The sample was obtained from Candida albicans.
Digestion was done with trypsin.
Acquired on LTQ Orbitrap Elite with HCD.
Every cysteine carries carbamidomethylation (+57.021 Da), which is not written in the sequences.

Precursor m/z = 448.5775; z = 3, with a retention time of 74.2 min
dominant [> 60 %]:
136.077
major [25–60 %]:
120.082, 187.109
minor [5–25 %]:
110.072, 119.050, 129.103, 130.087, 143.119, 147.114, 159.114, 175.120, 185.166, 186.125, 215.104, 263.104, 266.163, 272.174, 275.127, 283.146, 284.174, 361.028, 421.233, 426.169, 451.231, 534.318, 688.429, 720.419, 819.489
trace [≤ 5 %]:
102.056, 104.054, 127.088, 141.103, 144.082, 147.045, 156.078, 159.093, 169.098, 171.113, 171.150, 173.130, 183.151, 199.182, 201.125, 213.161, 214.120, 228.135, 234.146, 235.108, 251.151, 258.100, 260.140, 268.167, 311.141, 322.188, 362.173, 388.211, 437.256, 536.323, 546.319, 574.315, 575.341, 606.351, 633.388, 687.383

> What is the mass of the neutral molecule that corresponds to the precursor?
1342.711 Da, from (m/z − 1.00728) × 3.

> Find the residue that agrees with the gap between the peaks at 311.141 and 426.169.
Measured gap 115.028 versus residue mass 115.027: a match to aspartate (D).

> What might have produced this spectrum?
YFDVVSVIHHK (confidence 99%)

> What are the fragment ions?
110.072	H immonium
120.082	F immonium
129.103	y1-H2O
130.087	y1-NH3
136.077	Y immonium
147.114	y1
159.114	internal-VS-CO
169.098	internal-VS-H2O
185.166	internal-VI-CO
187.109	internal-VS
213.161	internal-VI
215.104	internal-DV
235.108	internal-FD-CO
251.151	internal-IH
263.104	internal-FD
266.163	y2-H2O
275.127	internal-HH
283.146	a2
284.174	y2
311.141	b2
362.173	internal-FDV
388.211	internal-IHH
421.233	y3
426.169	b3
437.256	internal-SVIH
534.318	y4
633.388	y5
720.419	y6
819.489	y7

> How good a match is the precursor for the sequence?
Computed m/z 448.5751, giving +5.4 ppm error.

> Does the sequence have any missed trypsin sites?
Count: 0.

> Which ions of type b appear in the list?
b2 and b3.